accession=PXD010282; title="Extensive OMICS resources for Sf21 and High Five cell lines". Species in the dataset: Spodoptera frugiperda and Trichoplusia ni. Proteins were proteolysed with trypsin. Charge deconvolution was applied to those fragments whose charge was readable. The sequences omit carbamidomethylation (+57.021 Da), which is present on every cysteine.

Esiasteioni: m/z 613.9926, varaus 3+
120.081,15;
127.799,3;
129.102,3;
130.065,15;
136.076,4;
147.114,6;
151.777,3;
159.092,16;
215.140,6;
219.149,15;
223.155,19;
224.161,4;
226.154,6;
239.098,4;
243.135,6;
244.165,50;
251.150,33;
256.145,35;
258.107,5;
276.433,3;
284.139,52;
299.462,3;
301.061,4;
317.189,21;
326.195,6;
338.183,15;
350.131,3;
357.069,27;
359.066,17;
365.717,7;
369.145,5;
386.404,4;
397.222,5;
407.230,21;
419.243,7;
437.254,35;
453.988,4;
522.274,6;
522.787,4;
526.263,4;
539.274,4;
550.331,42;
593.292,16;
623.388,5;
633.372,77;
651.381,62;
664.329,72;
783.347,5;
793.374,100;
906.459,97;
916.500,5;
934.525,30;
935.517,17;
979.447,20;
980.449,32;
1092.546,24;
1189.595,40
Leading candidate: HISVITPWLEAADYPK
Confidence in the match: very high, 99%
Could also be: none close
Theoretical neutral mass: 1838.9567 Da | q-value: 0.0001 | Taxon: Trichoplusia ni | Observed mass: 1838.956 Da | Order not shown by the fragments: H1-I2, A12-D13
Peak annotations:
y_1-H2O 129.102
Imm-Y 136.076
y_1 147.114
Imm-W 159.092
internal-IT 215.140
a_2 223.155
a_2 M+1 224.161
y_2-H2O 226.154
internal-LE 243.135
y_2 244.165
b_2 251.150
internal-PW-CO 256.145
internal-AAD 258.107
internal-PW 284.139
b_6-H2O^2 317.189
b_6^2 326.195
b_3 338.183
b_7-H2O^2 365.717
internal-PWL 397.222
y_3 407.230
b_4-H2O 419.243
b_4 437.254
b_5 550.331
y_5 593.292
a_6 623.388
b_6-H2O 633.372
b_6 651.381
y_6 664.329
y_7 793.374
y_8 906.459
b_8-H2O 916.500
b_8 934.525
y_9 1092.546
y_10 1189.595